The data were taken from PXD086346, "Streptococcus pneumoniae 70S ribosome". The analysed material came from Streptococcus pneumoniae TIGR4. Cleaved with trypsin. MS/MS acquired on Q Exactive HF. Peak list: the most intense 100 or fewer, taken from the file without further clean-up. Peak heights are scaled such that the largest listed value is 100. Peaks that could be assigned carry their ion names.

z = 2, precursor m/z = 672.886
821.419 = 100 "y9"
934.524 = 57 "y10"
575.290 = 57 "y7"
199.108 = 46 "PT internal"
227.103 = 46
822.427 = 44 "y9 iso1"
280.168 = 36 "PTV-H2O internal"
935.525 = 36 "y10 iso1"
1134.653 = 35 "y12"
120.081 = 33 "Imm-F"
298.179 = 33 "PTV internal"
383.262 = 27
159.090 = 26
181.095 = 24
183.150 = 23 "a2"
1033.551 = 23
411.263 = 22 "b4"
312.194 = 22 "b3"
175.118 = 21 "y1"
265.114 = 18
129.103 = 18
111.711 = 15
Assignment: LPTVLFVGGSAGAR (90%)
PTMs: none | Calculated mass: 1343.7561 Da | Matched intensity: 74% | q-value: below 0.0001 | Taxon: Streptococcus pneumoniae